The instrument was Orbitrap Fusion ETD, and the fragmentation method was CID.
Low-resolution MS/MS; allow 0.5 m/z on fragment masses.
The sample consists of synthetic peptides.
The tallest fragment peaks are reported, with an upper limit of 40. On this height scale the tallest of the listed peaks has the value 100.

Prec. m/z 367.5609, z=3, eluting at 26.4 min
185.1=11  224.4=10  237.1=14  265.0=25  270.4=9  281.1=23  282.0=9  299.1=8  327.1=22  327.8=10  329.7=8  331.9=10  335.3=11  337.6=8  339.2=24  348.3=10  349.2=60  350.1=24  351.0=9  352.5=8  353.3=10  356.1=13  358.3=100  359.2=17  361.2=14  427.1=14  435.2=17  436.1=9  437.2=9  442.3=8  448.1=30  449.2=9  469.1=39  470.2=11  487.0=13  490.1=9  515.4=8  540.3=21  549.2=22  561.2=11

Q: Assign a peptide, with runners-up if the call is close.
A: KAGVAILVSDK
Match confidence: 0.99
Alternative assignments: none

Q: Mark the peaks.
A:
349.2 y3
469.1 b10-NH3++ or b10-H2O++
448.1 y4
281.1 y5++
327.1 b7++
540.3 b6
427.1 b5
487.0 y10++
356.1 b4
561.2 y5
449.2 y4 isotope
337.6 y6++
442.3 y9-H2O++

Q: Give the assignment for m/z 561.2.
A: mz=561.2; ion=y5; description=the last 5 residues (LVSDK), charge 1+

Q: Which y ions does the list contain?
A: y3, y4, y5, y6 and y10.

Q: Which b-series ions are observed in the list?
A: b4, b5, b6 and b7.